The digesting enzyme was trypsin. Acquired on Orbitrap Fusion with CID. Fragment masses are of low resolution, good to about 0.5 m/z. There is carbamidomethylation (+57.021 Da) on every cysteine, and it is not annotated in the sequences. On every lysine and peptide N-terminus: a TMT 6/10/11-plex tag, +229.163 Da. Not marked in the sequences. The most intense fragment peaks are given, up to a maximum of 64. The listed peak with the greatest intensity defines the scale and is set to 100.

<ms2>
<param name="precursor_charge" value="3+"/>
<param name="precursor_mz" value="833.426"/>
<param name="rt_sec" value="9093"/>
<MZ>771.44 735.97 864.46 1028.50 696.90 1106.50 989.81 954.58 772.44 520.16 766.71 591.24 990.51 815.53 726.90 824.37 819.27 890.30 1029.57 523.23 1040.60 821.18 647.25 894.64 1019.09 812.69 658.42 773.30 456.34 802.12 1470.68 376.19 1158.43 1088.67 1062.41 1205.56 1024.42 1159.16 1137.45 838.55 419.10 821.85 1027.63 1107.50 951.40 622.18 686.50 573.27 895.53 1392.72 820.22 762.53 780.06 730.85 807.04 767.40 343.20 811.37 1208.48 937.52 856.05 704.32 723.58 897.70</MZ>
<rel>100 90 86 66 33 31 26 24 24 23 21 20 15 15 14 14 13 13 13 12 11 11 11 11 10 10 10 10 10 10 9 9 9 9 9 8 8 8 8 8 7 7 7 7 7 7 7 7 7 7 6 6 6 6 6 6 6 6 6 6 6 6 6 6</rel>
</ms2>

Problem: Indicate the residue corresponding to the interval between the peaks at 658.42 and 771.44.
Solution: The difference is 113.02, which corresponds to leucine or isoleucine (L/I), residue mass 113.08.

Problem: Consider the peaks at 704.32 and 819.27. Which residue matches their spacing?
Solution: Observed 114.95, residue mass 115.03, matched to aspartate (D).

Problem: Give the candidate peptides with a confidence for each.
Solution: LSVEIPCPPAVSEADLATDER
Confidence: very strong, 99%

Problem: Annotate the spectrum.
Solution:
343.20: b1
419.10: y3
520.16: y4
573.27: y5-H2O
591.24: y5
647.25: b10++
658.42: b4
696.90: b11++
704.32: y6
726.90: y14-H2O++
735.97: y14++
771.44: b5
772.44: b5 13C
819.27: y7
820.22: y7 13C
864.46: y16++
890.30: y8
954.58: b16++
989.81: b17++
1028.50: b7
1029.57: b7 13C
1040.60: b18++
1106.50: y10
1205.56: y11
1392.72: b11
1470.68: y14

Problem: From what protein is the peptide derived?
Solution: Microtubule-associated protein 2 (MAP2, P11137), residues 1169 to 1189.

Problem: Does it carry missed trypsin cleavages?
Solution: Zero missed sites.

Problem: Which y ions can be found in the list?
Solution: y3, y4, y5, y6, y7, y8, y10, y11, y14 and y16.